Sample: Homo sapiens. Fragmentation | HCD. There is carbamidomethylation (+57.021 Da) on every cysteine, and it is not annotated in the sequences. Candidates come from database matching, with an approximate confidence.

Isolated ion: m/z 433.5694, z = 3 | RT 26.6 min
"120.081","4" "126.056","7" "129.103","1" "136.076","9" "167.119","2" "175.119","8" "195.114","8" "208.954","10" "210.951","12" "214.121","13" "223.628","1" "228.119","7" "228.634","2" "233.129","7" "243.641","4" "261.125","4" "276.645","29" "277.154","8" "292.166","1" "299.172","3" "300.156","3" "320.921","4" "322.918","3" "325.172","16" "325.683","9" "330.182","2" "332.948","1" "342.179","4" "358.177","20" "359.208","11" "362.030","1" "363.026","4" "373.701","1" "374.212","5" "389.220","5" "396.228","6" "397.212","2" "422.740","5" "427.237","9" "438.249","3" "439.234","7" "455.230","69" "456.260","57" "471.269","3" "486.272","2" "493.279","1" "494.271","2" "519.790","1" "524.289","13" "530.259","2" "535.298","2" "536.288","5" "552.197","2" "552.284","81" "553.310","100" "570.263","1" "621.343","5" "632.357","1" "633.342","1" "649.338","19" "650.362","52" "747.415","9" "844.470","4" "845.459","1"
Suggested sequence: YPPPPPPPPPSR
Estimated probability: 0.90
Not ruled out: PYPPPPPPPPSR, 0.10
Two adjacent residues could be the other way round.
PTMs: none
Protein's organism: Homo sapiens
Neutral mass: 1297.686 Da
Order not fixed by the main ion series: Y1-P2, P10-S11
Ions assigned (first sequence): y_1 = 175.119; y_3 = 359.208; y_4 = 456.260; y_4(2+) = 228.634; y_5 = 553.310; y_5(2+) = 277.154; y_6 = 650.362; y_6(2+) = 325.683; y_7 = 747.415; y_7(2+) = 374.212; y_8 = 844.470; y_8(2+) = 422.740; y_9(2+) = 471.269; y_10(2+) = 519.790; b_2 = 261.125; b_3 = 358.177; b_4 = 455.230; b_5 = 552.284; b_6 = 649.338; y_3-NH3 = 342.179; y_4-H2O = 438.249; y_4-NH3 = 439.234; y_5-H2O = 535.298; y_5-NH3 = 536.288; y_6-H2O = 632.357; y_6-NH3 = 633.342; a_2 = 233.129; a_3 = 330.182; a_4 = 427.237; a_5 = 524.289; a_6 = 621.343; int(PP-CO) = 167.119; int(PP) = 195.114; int(PPP) = 292.166; int(PPPP) = 389.220; int(PPPPP) = 486.272; imm(Y) = 136.076